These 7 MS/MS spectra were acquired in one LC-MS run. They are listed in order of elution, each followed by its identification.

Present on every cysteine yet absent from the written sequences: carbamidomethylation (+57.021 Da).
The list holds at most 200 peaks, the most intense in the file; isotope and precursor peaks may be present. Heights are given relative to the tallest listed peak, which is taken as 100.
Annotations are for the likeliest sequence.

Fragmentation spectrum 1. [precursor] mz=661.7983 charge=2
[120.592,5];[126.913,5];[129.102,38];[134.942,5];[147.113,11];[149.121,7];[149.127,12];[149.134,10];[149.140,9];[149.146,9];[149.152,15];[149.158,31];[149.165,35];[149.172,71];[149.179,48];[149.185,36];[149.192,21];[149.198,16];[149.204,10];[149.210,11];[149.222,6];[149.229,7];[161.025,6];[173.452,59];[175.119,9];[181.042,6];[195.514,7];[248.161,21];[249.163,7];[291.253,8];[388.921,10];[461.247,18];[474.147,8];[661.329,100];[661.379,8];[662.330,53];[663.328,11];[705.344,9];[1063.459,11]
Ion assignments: y1 (147.113), y2 (248.161), y6 (705.344), y9 (1063.459), y1-H2O (129.102), y2+i (249.163)
Possible sequences:
* KMNEDDNEVTK, 0.90
Intensity explained: 13% | Source protein: DUF5105 domain-containing protein (HMPREF0397_0337, D5RAV2) | Order not shown by the fragments: K1-M2, N3-D5, D6-V9

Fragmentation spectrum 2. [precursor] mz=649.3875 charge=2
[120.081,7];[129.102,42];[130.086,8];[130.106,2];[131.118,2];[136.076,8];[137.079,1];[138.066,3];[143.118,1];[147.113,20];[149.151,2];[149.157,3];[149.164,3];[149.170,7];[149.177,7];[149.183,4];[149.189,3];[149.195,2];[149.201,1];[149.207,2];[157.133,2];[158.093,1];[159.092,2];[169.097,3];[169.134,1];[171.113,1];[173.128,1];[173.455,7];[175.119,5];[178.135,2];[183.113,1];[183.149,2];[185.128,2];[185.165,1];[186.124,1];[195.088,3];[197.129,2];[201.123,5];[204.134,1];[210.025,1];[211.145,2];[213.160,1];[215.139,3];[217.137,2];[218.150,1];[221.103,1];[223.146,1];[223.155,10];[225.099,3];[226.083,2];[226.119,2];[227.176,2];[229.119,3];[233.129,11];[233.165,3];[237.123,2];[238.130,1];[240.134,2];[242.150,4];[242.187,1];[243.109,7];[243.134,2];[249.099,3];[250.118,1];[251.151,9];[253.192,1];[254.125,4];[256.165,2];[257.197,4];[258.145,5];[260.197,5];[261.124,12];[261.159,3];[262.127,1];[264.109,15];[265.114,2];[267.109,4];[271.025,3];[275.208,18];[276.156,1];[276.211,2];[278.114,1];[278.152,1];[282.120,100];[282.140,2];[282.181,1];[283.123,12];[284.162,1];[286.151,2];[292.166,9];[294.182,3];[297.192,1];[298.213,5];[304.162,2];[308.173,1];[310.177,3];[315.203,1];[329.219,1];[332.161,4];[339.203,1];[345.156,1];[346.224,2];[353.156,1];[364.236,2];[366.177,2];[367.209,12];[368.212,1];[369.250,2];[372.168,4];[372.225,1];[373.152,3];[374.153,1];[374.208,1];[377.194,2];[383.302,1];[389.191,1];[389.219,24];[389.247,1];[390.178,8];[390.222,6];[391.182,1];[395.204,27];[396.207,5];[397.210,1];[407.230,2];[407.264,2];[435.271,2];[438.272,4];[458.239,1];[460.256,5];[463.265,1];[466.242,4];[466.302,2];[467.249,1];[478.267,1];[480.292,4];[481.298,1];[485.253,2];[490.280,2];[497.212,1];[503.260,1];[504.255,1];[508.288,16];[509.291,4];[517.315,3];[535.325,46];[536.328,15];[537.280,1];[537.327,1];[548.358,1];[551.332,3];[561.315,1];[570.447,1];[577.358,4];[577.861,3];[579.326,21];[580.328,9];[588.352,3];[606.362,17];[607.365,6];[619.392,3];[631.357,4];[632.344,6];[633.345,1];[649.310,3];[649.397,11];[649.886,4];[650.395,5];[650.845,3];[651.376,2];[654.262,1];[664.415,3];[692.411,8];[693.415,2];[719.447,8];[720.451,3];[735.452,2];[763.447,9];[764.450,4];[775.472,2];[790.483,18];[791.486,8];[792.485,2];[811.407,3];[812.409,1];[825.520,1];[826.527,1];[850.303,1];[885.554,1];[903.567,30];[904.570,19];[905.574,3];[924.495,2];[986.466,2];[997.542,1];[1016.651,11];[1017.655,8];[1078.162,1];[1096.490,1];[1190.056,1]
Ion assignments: y1 (147.113), y2 (275.208), y3 (438.272), y4 (535.325), y5 (606.362), y6 (719.447), y7 (790.483), y8 (903.567), y9 (1016.651), y10²⁺ (577.358), b3 (282.120), b4 (395.204), b5 (508.288), b6 (579.326), b7 (692.411), b8 (763.447), y1-H2O (129.102), y1-NH3 (130.086), y2-H2O (257.197), y4-H2O (517.315), b3-H2O (264.109), b4-H2O (377.194), b5-H2O (490.280), b6-H2O (561.315), a3 (254.125), a4 (367.209), a5 (480.292), a6 (551.332), a7 (664.415), a8 (735.452), LA-CO internal (157.133), AP internal (169.097), LA internal (185.128), GH internal (195.088), HI-CO internal (223.155), IL internal (227.176), PY-CO internal (233.129), HI internal (251.151), AIA internal (256.165), PY internal (261.124), IAP internal (282.181), YK internal (292.166), ILA internal (298.213), GHI internal (308.173), APY internal (332.161), HIL internal (364.236), LAIA internal (369.250), PYK internal (389.219), HILA internal (435.271), APYK internal (460.256), immonium Y (136.076), y1-H2O+i (130.106), immonium Y+i (137.079), PY internal+i (262.127), b3-H2O+i (265.114), y2+i (276.211), b3+i (283.123), a4+i (368.212), PYK internal+i (390.222), b4+i (396.207), b4+2i (397.210), a5+i (481.298), b5+i (509.291), y4+i (536.328), y4+2i (537.327), y10²⁺+i (577.861), b6+i (580.328), y5+i (607.365), b7+i (693.415), y6+i (720.451), b8+i (764.450), y7+i (791.486), y7+2i (792.485), y8+i (904.570), y8+2i (905.574), y9+i (1017.655)
Possible sequences:
* SGHILAIAPYKK, 0.99
Intensity explained: 71% | Source protein: Putative HPr kinase/phosphorylase (hprK, Q8R5N8) | Order not shown by the fragments: S1-G2

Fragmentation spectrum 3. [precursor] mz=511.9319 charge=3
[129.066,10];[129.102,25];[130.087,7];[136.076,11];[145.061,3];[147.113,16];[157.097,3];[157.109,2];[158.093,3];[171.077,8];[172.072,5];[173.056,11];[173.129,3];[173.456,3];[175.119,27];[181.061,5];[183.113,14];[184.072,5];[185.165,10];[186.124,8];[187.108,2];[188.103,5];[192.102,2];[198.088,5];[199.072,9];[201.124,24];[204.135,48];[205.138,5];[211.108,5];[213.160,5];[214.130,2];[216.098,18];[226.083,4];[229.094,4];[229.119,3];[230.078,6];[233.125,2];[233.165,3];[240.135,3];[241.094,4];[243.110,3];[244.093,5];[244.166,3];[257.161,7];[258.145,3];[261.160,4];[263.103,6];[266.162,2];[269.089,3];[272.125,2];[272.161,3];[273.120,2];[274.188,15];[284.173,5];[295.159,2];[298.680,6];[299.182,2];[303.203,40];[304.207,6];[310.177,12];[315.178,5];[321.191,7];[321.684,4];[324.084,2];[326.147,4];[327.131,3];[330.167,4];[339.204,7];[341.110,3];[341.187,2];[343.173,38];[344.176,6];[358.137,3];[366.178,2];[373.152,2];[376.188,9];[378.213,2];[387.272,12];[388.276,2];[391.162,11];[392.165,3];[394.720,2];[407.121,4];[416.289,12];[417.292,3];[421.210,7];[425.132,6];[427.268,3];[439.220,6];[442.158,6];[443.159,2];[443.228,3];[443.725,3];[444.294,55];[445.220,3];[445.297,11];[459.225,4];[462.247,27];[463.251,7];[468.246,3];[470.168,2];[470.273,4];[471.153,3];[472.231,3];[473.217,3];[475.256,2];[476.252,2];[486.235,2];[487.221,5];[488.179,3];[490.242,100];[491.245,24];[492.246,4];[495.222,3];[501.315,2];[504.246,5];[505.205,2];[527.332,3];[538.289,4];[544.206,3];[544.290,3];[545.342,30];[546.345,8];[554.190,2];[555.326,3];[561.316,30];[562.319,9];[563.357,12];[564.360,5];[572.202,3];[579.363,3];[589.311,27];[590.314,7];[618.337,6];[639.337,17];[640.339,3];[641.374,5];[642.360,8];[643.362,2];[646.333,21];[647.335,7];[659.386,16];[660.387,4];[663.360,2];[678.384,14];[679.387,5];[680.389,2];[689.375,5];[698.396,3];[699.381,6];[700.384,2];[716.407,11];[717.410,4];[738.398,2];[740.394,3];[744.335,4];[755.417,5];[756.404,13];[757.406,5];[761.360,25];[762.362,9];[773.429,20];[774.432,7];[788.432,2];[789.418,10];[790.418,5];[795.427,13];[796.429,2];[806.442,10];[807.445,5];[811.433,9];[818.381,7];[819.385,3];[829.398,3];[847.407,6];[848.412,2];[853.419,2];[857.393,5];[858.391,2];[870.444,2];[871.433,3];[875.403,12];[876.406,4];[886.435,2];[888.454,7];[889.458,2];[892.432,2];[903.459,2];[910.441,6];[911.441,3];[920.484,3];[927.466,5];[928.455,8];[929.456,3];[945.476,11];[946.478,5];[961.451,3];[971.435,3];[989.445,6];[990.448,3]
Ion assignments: y1 (175.119), y2 (274.188), y3 (387.272), y4 (444.294), y5 (545.342), y6 (659.386), y7 (716.407), y8 (773.429), y9 (888.454), y10 (945.476), b2 (214.130), b3 (343.173), b4 (490.242), b5 (589.311), b5²⁺ (295.159), b6 (646.333), b7 (761.360), b8 (818.381), b9 (875.403), b10 (989.445), b10²⁺ (495.222), y1-H2O (157.109), y1-NH3 (158.093), y2-NH3 (257.161), y4-NH3 (427.268), y5-H2O (527.332), y6-H2O (641.374), y6-NH3 (642.360), y6-H2O²⁺ (321.191), y6-NH3²⁺ (321.684), y7-H2O (698.396), y7-NH3 (699.381), y8-H2O (755.417), y8-NH3 (756.404), y8-H2O²⁺ (378.213), y9-H2O (870.444), y9-NH3 (871.433), y10-H2O (927.466), y10-NH3 (928.455), b3-NH3 (326.147), b4-H2O (472.231), b4-NH3 (473.217), b7-NH3 (744.335), b9-H2O (857.393), b10-H2O (971.435), a3 (315.178), a4 (462.247), a5 (561.316), a6 (618.337), a9 (847.407), a10 (961.451), VG-CO internal (129.102), GD-CO internal (145.061), VG internal (157.097), GN internal (172.072), GD internal (173.056), LV-CO internal (185.165), LV internal (213.160), GGN internal (229.094), GDG internal (230.078), VGD internal (272.125), TGL internal (272.161), GNT internal (273.120), EFV internal (376.188), b3+i (344.176), y3+i (388.276), y4+i (445.297), a4+i (463.251), b4+i (491.245), b4+2i (492.246), y5+i (546.345), a5+i (562.319), b5+i (590.314), y6-NH3+i (643.362), b6+i (647.335), y6+i (660.387), y7-NH3+i (700.384), y7+i (717.410), y8-NH3+i (757.406), b7+i (762.362), y8+i (774.432), b8+i (819.385), a9+i (848.412), b9-H2O+i (858.391), b9+i (876.406), y9+i (889.458), y10-NH3+i (929.456), y10+i (946.478), b10+i (990.448)
Possible sequences:
* RGEFVGDGGNTGLVR, 0.99
Intensity explained: 58% | Source protein: Autotransporter beta-domain protein (HMPREF0397_0488, D5RBA3) | Order not shown by the fragments: R1-G2
Probably co-isolated: TNQDFIVGK/2 at m/z 511.27, with y1 (147.113), y2 (204.135), b2 (216.098), y3 (303.203), y4 (416.289), y5 (563.357), y6 (678.384), y7 (806.442), y8 (920.484)

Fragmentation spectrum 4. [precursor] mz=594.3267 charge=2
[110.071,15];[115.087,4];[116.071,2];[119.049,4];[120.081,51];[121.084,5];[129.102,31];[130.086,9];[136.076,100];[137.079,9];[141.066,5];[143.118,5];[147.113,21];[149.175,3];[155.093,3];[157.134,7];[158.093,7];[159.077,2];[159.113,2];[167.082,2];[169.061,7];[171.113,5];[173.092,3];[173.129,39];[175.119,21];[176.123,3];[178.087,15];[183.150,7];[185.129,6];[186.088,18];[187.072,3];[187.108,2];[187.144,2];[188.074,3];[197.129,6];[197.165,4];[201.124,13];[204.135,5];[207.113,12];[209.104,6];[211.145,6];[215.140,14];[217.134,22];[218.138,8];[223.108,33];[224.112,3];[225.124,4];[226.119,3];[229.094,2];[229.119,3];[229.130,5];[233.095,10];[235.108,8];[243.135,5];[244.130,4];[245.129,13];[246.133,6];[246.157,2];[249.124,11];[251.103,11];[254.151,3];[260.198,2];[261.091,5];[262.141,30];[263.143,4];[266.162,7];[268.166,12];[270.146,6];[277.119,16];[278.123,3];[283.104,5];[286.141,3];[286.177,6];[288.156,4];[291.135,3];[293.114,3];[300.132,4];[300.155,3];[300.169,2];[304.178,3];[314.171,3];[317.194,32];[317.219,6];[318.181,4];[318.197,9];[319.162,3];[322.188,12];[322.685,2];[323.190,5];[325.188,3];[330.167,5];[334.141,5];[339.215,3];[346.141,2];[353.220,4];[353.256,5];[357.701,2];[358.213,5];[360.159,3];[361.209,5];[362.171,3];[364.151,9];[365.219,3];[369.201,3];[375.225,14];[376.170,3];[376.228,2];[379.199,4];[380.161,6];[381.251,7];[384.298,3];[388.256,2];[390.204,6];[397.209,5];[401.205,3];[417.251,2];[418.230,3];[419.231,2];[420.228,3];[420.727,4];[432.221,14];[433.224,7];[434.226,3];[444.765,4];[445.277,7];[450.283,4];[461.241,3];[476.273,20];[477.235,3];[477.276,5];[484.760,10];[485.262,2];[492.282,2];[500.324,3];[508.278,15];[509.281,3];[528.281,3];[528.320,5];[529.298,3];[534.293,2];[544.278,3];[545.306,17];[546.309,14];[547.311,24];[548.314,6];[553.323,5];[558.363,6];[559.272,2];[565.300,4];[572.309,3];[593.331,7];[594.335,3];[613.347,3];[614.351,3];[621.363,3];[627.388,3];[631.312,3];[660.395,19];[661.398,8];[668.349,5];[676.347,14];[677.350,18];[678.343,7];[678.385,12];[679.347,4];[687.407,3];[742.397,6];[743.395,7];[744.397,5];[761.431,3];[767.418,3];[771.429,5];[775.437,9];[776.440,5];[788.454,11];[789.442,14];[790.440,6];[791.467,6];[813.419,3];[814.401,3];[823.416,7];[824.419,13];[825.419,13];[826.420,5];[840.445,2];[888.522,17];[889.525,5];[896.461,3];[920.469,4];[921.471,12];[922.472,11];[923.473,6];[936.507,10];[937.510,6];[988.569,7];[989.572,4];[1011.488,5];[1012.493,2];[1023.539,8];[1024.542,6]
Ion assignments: y1 (147.113), y2 (262.141), y3 (361.209), y4 (508.278), y5 (621.363), y6 (678.385), y7 (791.467), y8 (888.522), y8²⁺ (444.765), b2 (186.088), b3 (300.132), y1-H2O (129.102), y1-NH3 (130.086), y2-H2O (244.130), b2-NH3 (169.061), b3-NH3 (283.104), b4-NH3 (380.161), b10-H2O (1023.539), a2 (158.093), immonium F (120.081), immonium F+i (121.084), y2+i (263.143), y4+i (509.281), y8+i (889.525), b10-H2O+i (1024.542)
Possible sequences:
* ANNPIGIFVDK, 0.99
Intensity explained: 19% | Source protein: Efflux transporter, RND family, MFP subunit (HMPREF0397_1343, D5RDQ8) | Order not shown by the fragments: A1-N2
Probably co-isolated: EIGVIASVDEVDAIGHR/3 at m/z 593.98, with y1 (175.119), b2 (243.135), b3 (300.155), y3 (369.201), y5 (553.323), y6 (668.349), y7 (767.418), y8 (896.461), y9 (1011.488)

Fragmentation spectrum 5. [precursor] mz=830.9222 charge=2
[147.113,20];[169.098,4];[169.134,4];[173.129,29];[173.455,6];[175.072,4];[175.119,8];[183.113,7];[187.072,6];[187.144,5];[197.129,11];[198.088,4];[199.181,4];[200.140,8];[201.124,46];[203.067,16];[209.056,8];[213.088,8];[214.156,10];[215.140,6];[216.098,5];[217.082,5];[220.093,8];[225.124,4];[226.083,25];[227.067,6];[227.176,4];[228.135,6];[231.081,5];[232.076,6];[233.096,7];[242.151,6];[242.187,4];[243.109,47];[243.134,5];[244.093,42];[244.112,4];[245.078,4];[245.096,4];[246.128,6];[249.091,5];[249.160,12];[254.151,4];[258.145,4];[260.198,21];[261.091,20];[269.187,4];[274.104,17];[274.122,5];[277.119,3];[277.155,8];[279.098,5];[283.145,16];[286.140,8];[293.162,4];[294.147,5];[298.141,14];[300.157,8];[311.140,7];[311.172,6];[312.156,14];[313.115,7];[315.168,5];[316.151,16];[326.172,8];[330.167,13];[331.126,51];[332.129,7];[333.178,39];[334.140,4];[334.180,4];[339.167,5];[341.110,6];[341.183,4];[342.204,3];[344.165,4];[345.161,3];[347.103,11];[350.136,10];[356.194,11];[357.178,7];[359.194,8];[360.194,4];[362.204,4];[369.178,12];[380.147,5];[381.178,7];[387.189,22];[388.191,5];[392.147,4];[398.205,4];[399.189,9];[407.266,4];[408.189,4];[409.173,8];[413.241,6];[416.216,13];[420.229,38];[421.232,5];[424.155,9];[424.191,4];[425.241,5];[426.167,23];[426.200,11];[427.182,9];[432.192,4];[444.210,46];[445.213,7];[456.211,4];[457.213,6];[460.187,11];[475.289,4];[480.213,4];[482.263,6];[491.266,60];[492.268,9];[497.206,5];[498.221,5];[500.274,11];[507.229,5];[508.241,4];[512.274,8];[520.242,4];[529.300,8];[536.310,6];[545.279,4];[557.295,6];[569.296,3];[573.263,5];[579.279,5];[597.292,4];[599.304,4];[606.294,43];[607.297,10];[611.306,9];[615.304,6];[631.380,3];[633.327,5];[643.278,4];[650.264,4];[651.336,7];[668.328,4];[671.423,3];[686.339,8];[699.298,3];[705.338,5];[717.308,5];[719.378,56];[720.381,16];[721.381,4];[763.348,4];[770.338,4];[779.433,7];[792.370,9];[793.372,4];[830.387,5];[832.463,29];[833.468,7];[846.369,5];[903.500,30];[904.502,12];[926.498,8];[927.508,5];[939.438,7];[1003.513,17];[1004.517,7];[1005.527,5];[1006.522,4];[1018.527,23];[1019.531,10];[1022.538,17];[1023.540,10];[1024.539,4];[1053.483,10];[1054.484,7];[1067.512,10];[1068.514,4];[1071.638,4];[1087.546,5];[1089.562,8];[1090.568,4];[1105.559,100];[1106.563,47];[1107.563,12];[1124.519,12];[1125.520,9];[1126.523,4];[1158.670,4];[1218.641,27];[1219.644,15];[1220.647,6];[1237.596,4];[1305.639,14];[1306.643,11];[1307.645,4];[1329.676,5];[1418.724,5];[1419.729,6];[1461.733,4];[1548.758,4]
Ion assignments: y1 (147.113), y2 (260.198), y3 (407.266), y4 (536.310), y5 (651.336), y6 (779.433), y7 (926.498), y8 (1089.562), y10 (1305.639), y11 (1418.724), b2 (243.109), b3 (356.194), y2-H2O (242.187), y5-H2O (633.327), b2-NH3 (226.083), b3-NH3 (339.167), b4-NH3 (426.200), b2+i (244.112), y7+i (927.508), y8+i (1090.568), y10+i (1306.643), y10+2i (1307.645), y11+i (1419.729)
Possible sequences:
* NQISEYFKDEFLK, 0.90
Intensity explained: 12% | Source protein: ATPase (HMPREF0397_1698, D5RER3) | Order not shown by the fragments: N1-Q2, S4-E5
Probably co-isolated: ISDQISDAILDACLK/2 at m/z 831.42, with b2 (201.124), b3 (316.151), y3 (420.229), b4 (444.210), y4 (491.266), b5 (557.295), y5 (606.294), y6 (719.378), b8 (830.387), y7 (832.463), y8 (903.500), y9 (1018.527), y10 (1105.559), y11 (1218.641), y13 (1461.733), y14 (1548.758)

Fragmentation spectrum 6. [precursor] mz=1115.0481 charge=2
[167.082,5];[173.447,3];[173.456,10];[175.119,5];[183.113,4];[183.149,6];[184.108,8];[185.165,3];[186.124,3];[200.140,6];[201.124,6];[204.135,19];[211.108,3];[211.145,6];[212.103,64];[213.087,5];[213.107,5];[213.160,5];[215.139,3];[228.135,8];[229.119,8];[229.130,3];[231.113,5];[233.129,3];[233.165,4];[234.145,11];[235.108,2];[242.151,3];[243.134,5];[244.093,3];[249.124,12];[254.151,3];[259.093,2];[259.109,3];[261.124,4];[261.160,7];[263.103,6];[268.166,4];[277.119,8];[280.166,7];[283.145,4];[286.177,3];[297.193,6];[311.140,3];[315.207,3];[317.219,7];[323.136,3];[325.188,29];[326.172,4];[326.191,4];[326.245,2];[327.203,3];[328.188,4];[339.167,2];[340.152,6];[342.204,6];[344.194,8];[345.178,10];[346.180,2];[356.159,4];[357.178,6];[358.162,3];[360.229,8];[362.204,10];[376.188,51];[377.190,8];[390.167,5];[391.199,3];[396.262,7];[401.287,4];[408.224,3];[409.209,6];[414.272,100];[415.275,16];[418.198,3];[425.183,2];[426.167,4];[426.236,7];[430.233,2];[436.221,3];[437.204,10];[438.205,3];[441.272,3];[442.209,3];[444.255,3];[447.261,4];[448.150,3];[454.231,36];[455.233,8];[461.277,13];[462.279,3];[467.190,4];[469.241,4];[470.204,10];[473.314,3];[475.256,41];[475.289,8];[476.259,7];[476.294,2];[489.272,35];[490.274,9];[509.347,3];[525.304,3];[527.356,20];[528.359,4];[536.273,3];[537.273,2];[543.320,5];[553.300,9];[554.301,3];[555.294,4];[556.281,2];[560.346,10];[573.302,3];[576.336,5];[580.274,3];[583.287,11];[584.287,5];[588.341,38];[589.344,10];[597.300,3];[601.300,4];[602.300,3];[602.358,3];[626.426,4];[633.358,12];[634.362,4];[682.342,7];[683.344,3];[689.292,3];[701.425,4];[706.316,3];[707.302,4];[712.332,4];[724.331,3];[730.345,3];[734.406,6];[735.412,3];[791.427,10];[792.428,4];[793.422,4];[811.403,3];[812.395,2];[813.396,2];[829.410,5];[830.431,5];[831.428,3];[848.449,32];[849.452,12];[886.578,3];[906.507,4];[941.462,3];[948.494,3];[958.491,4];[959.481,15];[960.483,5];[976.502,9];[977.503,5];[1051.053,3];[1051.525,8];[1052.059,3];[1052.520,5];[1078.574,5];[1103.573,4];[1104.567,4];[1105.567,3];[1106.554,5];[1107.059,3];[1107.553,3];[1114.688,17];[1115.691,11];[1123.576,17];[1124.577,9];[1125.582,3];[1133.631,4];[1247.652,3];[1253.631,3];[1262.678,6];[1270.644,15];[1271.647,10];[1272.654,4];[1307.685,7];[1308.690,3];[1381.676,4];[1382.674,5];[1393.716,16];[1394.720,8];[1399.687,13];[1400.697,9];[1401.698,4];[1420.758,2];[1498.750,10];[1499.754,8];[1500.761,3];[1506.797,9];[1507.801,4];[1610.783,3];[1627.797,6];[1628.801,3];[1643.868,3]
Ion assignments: y2 (234.145), y3 (362.204), y4 (475.289), y5 (576.336), y6 (633.358), y7 (734.406), y8 (791.427), y9 (848.449), y10 (976.502), y11 (1123.576), y12 (1270.644), y13 (1399.687), y14 (1498.750), y15 (1627.797), b2 (277.119), b5 (601.300), b6 (730.345), b7 (829.410), y3-H2O (344.194), y3-NH3 (345.178), y9-H2O (830.431), y10-H2O (958.491), y10-NH3 (959.481), y11-NH3 (1106.554), y13-H2O (1381.676), y15-NH3 (1610.783), b2-H2O (259.109), b3-H2O (356.159), b4-H2O (470.204), b5-H2O (583.287), b6-H2O (712.332), b7-H2O (811.403), a2 (249.124), a5 (573.302), PNL internal (325.188), NLE-H2O internal (339.167), EVE-H2O internal (340.152), LEV internal (342.204), NLE internal (357.178), EVE internal (358.162), VEF internal (376.188), TLQS internal (430.233), PNLE internal (454.231), PNLEV internal (553.300), PNLEVE internal (682.342), PNL internal+i (326.191), y3-NH3+i (346.180), VEF internal+i (377.190), PNLE internal+i (455.233), y4+i (476.294), PNLEV internal+i (554.301), b5-H2O+i (584.287), b5+i (602.300), y6+i (634.362), PNLEVE internal+i (683.344), y7+i (735.412), y8+i (792.428), y9-H2O+i (831.428), y9+i (849.452), y10-NH3+i (960.483), y10+i (977.503), y11-NH3+i (1107.553), y11+i (1124.577), y11+2i (1125.582), y12+i (1271.647), y12+2i (1272.654), y13-H2O+i (1382.674), y13+i (1400.697), y13+2i (1401.698), y14+i (1499.754), y14+2i (1500.761), y15+i (1628.801)
Possible sequences:
* EFPNLEVEFFQGGTGTLQSK picked at isotope +1, 0.90
Intensity explained: 39% | Order not shown by the fragments: E1-F2, P3-L5, S19-K20

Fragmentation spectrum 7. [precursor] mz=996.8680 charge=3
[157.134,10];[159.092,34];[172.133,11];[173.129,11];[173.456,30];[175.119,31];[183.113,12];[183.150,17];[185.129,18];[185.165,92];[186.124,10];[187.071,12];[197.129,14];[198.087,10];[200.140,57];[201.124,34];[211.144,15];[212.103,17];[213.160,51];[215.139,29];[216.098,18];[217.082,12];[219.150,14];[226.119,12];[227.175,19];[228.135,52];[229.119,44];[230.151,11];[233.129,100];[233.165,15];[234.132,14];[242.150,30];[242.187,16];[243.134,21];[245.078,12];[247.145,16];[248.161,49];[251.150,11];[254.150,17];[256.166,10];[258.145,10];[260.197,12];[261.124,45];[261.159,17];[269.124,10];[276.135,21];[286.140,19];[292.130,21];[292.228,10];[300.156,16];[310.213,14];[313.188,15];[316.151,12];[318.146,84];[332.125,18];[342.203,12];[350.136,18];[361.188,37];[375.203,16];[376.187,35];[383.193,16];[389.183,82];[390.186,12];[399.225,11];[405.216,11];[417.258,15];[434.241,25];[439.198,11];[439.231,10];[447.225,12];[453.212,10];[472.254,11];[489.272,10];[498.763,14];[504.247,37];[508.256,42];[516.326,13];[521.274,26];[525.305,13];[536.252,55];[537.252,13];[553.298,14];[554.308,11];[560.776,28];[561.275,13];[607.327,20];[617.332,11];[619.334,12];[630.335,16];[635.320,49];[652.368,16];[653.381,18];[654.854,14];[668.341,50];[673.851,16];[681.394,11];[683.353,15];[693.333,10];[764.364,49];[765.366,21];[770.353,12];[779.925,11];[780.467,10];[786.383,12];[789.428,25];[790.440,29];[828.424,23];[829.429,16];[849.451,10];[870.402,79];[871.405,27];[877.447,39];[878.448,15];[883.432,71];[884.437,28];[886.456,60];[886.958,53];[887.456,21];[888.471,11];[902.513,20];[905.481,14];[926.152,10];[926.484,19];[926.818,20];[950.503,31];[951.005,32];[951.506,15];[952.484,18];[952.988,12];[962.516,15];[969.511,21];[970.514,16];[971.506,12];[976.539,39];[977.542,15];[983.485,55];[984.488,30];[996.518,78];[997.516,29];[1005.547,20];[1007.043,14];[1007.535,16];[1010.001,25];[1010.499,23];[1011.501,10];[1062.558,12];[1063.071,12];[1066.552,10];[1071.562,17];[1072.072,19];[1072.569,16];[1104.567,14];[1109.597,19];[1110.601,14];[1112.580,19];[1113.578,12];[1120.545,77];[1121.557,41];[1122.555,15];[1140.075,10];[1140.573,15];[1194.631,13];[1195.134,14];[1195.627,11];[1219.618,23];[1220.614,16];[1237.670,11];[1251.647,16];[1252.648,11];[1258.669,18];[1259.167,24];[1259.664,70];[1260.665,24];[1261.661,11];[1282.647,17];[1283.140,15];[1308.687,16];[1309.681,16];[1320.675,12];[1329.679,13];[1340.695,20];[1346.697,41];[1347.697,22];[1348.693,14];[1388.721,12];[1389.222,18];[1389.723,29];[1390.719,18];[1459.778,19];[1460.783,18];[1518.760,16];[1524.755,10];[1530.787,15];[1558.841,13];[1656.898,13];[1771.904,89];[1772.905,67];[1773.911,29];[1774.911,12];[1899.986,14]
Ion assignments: y2 (248.161), y3 (434.241), y4 (521.274), y5 (668.341), y7 (870.402), y8 (983.485), y9 (1120.545), y9²⁺ (560.776), y10 (1219.618), y13 (1518.760), y16 (1771.904), y16²⁺ (886.456), y17 (1899.986), y17²⁺ (950.503), y18²⁺ (1007.043), y19²⁺ (1071.562), y21²⁺ (1194.631), y23²⁺ (1258.669), y25²⁺ (1388.721), y25³⁺ (926.152), b2 (213.160), b3 (310.213), b16 (1656.898), y2-H2O (230.151), y4-NH3 (504.247), y16-H2O²⁺ (877.447), y19-H2O²⁺ (1062.558), y20-NH3²⁺ (1112.580), a2 (185.165), PGV internal (254.150), GAF internal (276.135), GVE internal (286.140), YGA internal (292.130), EGL internal (300.156), ISD internal (316.151), PYG internal (318.146), SDF-H2O internal (332.125), VEI internal (342.203), SDF internal (350.136), GAFV internal (375.203), FVE internal (376.187), PGVE internal (383.193), PYGA internal (389.183), VEGL internal (399.225), YGAF internal (439.198), AFVE internal (447.225), HISD internal (453.212), FVEI internal (489.272), PYGAF internal (536.252), PGVEGL internal (553.298), PYGAFV internal (635.320), immonium W (159.092), PYGA internal+i (390.186), PYGAF internal+i (537.252), y9²⁺+i (561.275), y7+i (871.405), y16²⁺+i (886.958), y16²⁺+2i (887.456), y25³⁺+i (926.484), y25³⁺+2i (926.818), y17²⁺+i (951.005), y17²⁺+2i (951.506), y8+i (984.488), y19²⁺+i (1072.072), y19²⁺+2i (1072.569), y9+i (1121.557), y9+2i (1122.555), y21²⁺+i (1195.134), y21²⁺+2i (1195.627), y10+i (1220.614), y23²⁺+i (1259.167), y25²⁺+i (1389.222), y25²⁺+2i (1389.723), y16+i (1772.905), y16+2i (1773.911)
Possible sequences:
* VLPYGAFVEIKPGVEGLVHISDFSWTK, 0.99
Intensity explained: 46% | Source protein: 4-hydroxy-3-methylbut-2-enyl diphosphate reductase (ispH, Q8RI52) | Order not shown by the fragments: V1-L2, G5-A6, F7-V8, P12-V14, E15-G16, S21-D22, T26-K27
Probably co-isolated: IGHFVEAEILQAIGIDFIDESEVLSPADSVHHVNKR/4 at m/z 997.01, with y1 (175.119), y3 (417.258), y4 (516.326), b5 (554.308), y5 (653.381), b6 (683.353), y6 (790.440), b8 (883.432), y8 (976.539), b9 (996.518), b10 (1109.597), y11 (1259.664), y12 (1346.697), y13 (1459.778), y14 (1558.841), y16 (1774.911)

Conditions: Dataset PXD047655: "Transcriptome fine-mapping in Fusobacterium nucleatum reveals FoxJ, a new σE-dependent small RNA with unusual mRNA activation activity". Sample: Fusobacterium nucleatum subsp. nucleatum ATCC 23726. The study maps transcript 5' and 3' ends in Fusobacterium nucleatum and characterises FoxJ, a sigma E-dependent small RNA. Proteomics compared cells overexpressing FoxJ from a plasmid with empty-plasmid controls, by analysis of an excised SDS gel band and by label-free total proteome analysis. The sample: strain: ATCC 23726; material: cells; genome: NZ_CP028109.1. Digestion: trypsin. How were the spectra acquired? On Orbitrap Fusion, using HCD.